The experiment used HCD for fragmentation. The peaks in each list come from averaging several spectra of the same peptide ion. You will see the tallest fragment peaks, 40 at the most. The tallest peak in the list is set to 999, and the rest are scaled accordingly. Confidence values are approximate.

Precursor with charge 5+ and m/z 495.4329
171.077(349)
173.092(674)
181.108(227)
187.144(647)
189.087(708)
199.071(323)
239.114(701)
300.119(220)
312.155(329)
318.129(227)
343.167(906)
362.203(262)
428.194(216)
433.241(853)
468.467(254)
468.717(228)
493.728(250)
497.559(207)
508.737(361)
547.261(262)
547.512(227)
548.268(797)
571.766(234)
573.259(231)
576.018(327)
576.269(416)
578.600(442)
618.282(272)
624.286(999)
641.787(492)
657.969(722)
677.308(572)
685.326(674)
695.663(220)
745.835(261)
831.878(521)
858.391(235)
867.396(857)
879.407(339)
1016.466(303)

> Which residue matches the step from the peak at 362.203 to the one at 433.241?
The gap amounts to 71.038; the matching residue is alanine (A) at residue mass 71.037.

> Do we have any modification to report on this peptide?
No, nothing to report.

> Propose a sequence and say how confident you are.
ATDTLTHATAHAHEHGHHDAGGTK - firm

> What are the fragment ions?
y18+++ (624.286), y7++ (343.167), y17++ (867.396), y5 (433.241), y6 (548.268), y19+++ (657.969), int(TH) (239.114), b2 (173.092), y7 (685.326), y13++ (677.308), y16++ (831.878), y12++ (641.787), y17+++ (578.600), y10++ (508.737), y9 (879.407), y10 (1016.466), y4 (362.203), y14++ (745.835), y17-H2O++ (858.391), y11++ (573.259), int(TDT) (318.129), int(TDT-H2O) (300.119), y20+++ (695.663), y12+++ (428.194), y14+++ (497.559)

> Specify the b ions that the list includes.
b2.